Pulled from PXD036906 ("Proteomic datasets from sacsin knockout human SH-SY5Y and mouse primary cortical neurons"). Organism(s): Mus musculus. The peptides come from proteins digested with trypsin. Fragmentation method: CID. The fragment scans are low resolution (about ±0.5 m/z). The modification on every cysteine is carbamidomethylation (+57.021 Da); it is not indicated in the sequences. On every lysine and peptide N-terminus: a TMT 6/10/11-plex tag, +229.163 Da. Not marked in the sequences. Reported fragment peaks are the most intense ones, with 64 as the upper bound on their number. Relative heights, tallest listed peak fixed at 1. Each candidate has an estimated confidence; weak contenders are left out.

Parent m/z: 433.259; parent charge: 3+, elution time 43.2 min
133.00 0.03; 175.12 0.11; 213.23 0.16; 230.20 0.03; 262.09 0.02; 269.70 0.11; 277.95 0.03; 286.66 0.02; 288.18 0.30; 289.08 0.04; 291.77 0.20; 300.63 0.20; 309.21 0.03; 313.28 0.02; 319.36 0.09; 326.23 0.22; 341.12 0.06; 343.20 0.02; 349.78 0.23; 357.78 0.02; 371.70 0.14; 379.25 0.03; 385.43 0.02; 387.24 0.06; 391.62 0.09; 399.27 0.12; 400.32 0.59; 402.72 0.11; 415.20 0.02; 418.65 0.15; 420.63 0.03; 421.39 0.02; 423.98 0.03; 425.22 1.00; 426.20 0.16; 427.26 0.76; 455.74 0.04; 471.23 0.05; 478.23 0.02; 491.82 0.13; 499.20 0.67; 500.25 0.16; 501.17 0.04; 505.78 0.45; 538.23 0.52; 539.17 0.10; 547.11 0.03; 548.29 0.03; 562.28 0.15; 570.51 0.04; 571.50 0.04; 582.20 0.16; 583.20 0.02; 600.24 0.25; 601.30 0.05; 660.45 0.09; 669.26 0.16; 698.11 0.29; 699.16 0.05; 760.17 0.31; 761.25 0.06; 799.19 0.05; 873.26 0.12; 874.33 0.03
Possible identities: {"LGVTCIHIR": 0.99}
Elemental formula: C54[13C]4H101N16[15N]O14S | Calculated mass: 1296.7539 Da | Intensity explained: 81% | Bond coverage: 7 of 8 | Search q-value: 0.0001 | From protein: Magnesium-dependent phosphatase 1 (Mdp1, Q9D967) | Organism: Mus musculus | Precursor neutral mass: 1296.755 Da | Residues the ladder does not order: G2-V3
Ions assigned: y_1 = 175.12, y_3^2 = 213.23, y_4^2 = 269.70, y_2 = 288.18, b_4-H2O^2 = 291.77, b_4^2 = 300.63, y_8^3 = 319.36, b_1 = 343.20, y_5^2 = 349.78, b_5-H2O^2 = 371.70, y_6^2 = 400.32, y_3 = 425.22, y_3 M+1 = 426.20, precursor-H2O^3 = 427.26, a_3 = 471.23, y_8^2 = 478.23, b_3 = 499.20, b_3 M+1 = 500.25, b_7^2 = 505.78, y_4 = 538.23, y_4 M+1 = 539.17, b_8^2 = 562.28, b_4-H2O = 582.20, b_4-H2O M+1 = 583.20, b_4 = 600.24, b_4 M+1 = 601.30, y_5 = 698.11, y_5 M+1 = 699.16, b_5 = 760.17, b_5 M+1 = 761.25, y_6 = 799.19, b_6 = 873.26, b_6 M+1 = 874.33